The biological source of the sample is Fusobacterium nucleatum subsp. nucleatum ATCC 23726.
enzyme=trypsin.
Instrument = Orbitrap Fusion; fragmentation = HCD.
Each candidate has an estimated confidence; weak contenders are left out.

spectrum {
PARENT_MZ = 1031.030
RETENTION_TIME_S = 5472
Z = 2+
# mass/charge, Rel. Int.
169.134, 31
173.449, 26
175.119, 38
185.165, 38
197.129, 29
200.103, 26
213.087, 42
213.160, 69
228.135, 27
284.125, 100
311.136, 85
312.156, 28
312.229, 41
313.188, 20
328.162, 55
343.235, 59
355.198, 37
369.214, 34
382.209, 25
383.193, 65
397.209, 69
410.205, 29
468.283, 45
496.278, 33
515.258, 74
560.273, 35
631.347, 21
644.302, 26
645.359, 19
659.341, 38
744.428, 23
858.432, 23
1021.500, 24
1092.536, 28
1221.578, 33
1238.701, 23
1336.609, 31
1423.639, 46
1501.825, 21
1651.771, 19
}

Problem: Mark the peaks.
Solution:
175.119  y1 +R
515.258  y4 +PNE
644.302  y5 +E
858.432  y7 +TI
1021.500  y8 +Y
1092.536  y9 +A
1221.578  y10 +E
1336.609  y11 +N[Deamidated]
1423.639  y12 +S
213.160  b2 +VI
312.229  b3 +V
185.165  a2
313.188  int(VVN)

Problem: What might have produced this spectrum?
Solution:
1. VIVVNLSN[Deamidated]EAYTIEPNER (confidence 99%)

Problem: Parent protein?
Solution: Deoxyuridine 5'-triphosphate nucleotidohydrolase (dut, Q8RER7), residues 94 to 111.

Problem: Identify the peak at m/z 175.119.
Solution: The ion y1 gives the peak at m/z 175.119; it corresponds to the last residue (R), charge 1+.

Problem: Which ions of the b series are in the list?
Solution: b2 and b3.